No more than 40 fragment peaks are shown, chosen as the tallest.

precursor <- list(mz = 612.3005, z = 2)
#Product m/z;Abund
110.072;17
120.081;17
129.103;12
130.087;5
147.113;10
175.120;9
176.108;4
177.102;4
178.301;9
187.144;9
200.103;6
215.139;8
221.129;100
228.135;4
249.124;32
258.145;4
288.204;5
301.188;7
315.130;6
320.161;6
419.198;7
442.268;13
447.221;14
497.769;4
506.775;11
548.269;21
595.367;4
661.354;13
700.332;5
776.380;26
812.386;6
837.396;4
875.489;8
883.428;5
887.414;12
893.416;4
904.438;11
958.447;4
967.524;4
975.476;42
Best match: TFAQDLTD(+57.02)QK (0.75); other (0.25)
Precursor neutral mass: 1222.586 Da
Peak annotations:
mz,ion
120.08,immonium F
129.10,y1-18
130.09,y1-17
147.11,y1
187.14,internal LT-28
200.10,internal AQ
215.14,internal LT
221.13,a2
249.12,b2
258.15,y2-17
315.13,internal AQD
320.16,b3
447.22,y3
548.27,y4
661.35,y5
776.38,y6
887.41,y7-17
904.44,y7
958.45,y8-17
975.48,y8

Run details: Protease for the digest: trypsin. The instrument in this experiment was Orbitrap Fusion Lumos; ions were fragmented by HCD.